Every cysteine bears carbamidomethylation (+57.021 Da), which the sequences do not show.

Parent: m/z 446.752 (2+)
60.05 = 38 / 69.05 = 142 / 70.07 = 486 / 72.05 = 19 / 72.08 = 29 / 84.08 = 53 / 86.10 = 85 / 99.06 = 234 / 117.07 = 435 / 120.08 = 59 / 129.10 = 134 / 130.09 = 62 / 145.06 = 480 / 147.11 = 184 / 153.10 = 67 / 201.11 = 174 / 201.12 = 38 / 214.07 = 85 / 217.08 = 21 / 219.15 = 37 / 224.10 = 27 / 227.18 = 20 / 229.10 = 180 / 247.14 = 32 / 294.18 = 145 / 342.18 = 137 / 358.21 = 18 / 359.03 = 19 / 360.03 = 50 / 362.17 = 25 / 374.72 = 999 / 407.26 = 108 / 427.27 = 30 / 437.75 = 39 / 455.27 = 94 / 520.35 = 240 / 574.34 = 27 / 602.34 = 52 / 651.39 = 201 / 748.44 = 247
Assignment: GSPMILFK, 99%
Chemical formula: C42H69N9O10S
Theoretical neutral mass: 891.4888 Da
Source protein: glutamine--fructose-6-phosphate transaminase (isomerizing) (CNAG_01164, J9VNJ0)
Residues: 48-55
Precursor neutral mass: 891.489 Da
Fragment ions: 147.11 y1, 294.18 y2, 407.26 y3, 520.35 y4, 651.39 y5, 748.44 y6, 374.72 y6^2+, 145.06 b2, 129.10 y1-H2O, 130.09 y1-NH3, 224.10 b3-H2O, 117.07 a2, 437.75 precursor-H2O^2+, 201.11 int. PM-CO, 227.18 int. IL, 229.10 int. PM, 342.18 int. PMI, 358.21 int. MIL, 455.27 int. PMIL, 602.34 int. PMILF, 60.05 imm. S, 70.07 imm. P, 84.08 imm. K-NH3, 86.10 imm. L/I, 120.08 imm. F

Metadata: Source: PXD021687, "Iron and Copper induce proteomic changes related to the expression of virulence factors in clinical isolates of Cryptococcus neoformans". Derived from Cryptococcus neoformans VNI. Experimental condition: strain: clinical isolate 2807 (VNI); material: cytoplasmic protein extract of yeast cells; medium: minimal medium. The digest was prepared with trypsin. Recorded on Q Exactive HF.